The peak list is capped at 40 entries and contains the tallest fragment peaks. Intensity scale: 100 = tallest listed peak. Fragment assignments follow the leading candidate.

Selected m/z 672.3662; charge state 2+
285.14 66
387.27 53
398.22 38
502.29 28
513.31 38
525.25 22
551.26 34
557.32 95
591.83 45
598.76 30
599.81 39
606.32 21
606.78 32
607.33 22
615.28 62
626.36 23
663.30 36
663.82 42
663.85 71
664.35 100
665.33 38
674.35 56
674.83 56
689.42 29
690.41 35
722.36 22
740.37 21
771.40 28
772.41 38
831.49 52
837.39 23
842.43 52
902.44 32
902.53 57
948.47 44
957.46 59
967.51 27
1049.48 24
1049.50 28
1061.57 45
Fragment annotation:
387.27,y3
502.29,y4
626.36,b6
663.85,precursor-NH3 2+
664.35,precursor-NH3 2+ isotope
842.43,b8
957.46,b9
Possible identities:
- RAEVGITDDLVR (prob. 90%)
PTMs: none
Intensity explained: 23%
Measured neutral mass: 1342.718 Da

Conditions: Sample from Flavobacterium sp. F52. The sample: material: whole cells; medium: minimal A medium with glucose. Proteolysis: trypsin. Spectrometer: Orbitrap Fusion.